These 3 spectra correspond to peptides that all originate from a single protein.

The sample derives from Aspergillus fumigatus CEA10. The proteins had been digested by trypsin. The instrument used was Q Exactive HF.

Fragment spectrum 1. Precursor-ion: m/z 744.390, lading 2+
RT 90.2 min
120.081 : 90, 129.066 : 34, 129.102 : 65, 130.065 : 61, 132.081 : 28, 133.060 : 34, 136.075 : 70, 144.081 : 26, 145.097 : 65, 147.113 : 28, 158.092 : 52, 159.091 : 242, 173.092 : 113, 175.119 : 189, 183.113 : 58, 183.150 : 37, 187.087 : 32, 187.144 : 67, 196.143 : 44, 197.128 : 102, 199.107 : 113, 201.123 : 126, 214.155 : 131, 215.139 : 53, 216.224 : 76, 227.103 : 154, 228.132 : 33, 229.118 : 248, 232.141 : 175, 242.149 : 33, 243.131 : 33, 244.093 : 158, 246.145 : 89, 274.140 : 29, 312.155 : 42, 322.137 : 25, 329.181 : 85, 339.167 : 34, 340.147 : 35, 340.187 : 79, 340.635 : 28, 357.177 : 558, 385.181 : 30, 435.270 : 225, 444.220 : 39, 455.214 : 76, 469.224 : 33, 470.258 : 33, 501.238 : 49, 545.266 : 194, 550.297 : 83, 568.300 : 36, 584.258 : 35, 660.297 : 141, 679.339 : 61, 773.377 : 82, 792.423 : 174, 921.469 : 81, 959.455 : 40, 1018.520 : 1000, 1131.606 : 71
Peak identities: 175.12 -> y1 +R, 435.27 -> y3 +FL, 550.30 -> y4 +D, 679.34 -> y5 +E, 792.42 -> y6 +L, 921.47 -> y7 +E, 1018.52 -> y8 +P, 1131.61 -> y9 +L, 229.12 -> b2 +LD, 357.18 -> b3 +Q, 470.26 -> b4 +L, 158.09 -> y1-17, 339.17 -> b3-18, 340.15 -> b3-17, 201.12 -> a2, 329.18 -> a3, 199.11 -> internal PE-28, 214.16 -> internal QL-28, 215.14 -> internal EL-28, 227.10 -> internal PE, 242.15 -> internal QL, 243.13 -> internal EL, 244.09 -> internal DQ, 340.19 -> internal LPE, 584.26 -> internal PELED, 120.08 -> Imm-F
Top hit: LDQLPELEDFLR 99%

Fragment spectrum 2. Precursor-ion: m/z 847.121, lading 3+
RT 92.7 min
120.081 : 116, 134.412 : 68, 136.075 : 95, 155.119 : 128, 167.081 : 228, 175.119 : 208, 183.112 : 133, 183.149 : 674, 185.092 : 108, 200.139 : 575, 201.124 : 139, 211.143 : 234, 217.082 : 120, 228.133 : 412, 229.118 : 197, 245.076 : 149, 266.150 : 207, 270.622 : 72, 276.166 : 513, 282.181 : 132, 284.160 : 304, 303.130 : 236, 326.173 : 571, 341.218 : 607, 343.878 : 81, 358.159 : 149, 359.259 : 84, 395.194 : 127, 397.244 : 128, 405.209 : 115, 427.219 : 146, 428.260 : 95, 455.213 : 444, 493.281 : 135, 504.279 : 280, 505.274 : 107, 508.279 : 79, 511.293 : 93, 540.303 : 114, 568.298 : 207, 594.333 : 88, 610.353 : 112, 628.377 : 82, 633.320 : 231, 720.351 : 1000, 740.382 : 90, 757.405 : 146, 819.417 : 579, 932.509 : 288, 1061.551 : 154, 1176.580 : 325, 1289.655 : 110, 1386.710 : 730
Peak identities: 175.12 -> y1 +R, 276.17 -> y2 +T, 405.21 -> y3 +E, 504.28 -> y4 +V, 633.32 -> y5 +E, 720.35 -> y6 +S, 819.42 -> y7 +V, 932.51 -> y8 +L, 1061.55 -> y9 +E, 1176.58 -> y10 +D, 1289.66 -> y11 +I, 1386.71 -> y12 +P, 228.13 -> b2 +NL, 341.22 -> b3 +L, 628.38 -> b6 +STV, 757.41 -> b7 +E, 511.29 -> b5-18, 610.35 -> b6-18, 740.38 -> b7-17, 200.14 -> a2, 167.08 -> internal PS-18, 183.11 -> internal LS-18, 183.15 -> internal IP-28, 185.09 -> internal PS, 201.12 -> internal LS, 211.14 -> internal IP, 217.08 -> internal SE, 229.12 -> internal VE, 245.08 -> internal DE, 266.15 -> internal PSV-18, 284.16 -> internal PSV, 326.17 -> internal VEP, 358.16 -> internal IDE, 397.24 -> internal PSVI, 427.22 -> internal TVEP, 455.21 -> internal PIDE, 568.30 -> internal PIDEL
Top hit: NLLSTVEPSVIPIDELVSEVETR 99%

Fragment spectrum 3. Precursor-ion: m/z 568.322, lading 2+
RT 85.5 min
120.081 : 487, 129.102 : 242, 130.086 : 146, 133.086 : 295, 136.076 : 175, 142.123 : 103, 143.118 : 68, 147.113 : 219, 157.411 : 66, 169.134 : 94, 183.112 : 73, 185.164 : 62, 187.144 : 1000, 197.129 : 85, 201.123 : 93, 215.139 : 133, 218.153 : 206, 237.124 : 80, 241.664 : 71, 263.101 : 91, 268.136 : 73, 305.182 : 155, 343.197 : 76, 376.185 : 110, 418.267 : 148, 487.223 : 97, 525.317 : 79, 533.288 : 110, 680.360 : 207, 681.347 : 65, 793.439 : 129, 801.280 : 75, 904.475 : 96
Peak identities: 147.11 -> y1 +K, 218.15 -> y2 +A, 305.18 -> y3 +S, 418.27 -> y4 +L, 533.29 -> y5 +D, 680.36 -> y6 +F, 793.44 -> y7 +I, 215.14 -> b2 +TI, 343.20 -> b3 +Q, 129.10 -> y1-18, 130.09 -> y1-17, 201.12 -> y2-17, 904.48 -> y8-17, 197.13 -> b2-18, 187.14 -> a2, 263.10 -> internal FD, 376.19 -> internal IFD, 120.08 -> Imm-F
Top hit: TIQIFDLSAK 99%

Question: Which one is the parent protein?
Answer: Clathrin heavy chain (KXV57_001556, A0A8H4I9T1).